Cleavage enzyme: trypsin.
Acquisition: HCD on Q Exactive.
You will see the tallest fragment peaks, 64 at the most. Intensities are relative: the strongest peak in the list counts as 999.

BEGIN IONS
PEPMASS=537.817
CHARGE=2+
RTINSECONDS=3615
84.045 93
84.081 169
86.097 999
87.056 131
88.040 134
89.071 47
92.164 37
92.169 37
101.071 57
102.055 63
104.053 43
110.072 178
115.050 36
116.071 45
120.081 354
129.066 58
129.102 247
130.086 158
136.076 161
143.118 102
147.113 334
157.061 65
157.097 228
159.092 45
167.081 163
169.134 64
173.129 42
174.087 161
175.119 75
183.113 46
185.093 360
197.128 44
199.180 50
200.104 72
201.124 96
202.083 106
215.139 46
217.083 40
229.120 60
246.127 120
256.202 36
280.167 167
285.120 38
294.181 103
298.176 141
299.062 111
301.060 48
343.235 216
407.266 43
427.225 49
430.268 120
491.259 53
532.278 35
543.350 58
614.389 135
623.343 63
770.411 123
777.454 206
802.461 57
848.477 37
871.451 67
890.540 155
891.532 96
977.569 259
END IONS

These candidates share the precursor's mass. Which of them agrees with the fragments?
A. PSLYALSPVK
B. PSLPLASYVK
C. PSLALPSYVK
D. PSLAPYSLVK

A, PSLYALSPVK. The b and y ion matches total 11 for A, 6 for B, 6 for C and 6 for D.

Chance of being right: 0.99
Fragment assignments: [(86.097, "immonium L/I"), (185.093, "b2"), (147.113, "y1"), (977.569, "y9"), (129.102, "y1-H2O"), (157.097, "a2"), (343.235, "y3"), (777.454, "y7"), (84.081, "immonium K-NH3"), (280.167, "b3-H2O"), (167.081, "b2-H2O"), (136.076, "immonium Y"), (130.086, "y1-NH3"), (890.540, "y8"), (298.176, "b3"), (614.389, "y6"), (430.268, "y4"), (201.124, "internal-SL"), (169.134, "internal-PV-CO"), (543.350, "y5"), (183.113, "internal-SL-H2O"), (197.128, "internal-PV"), (173.129, "internal-SL-CO"), (532.278, "b5")]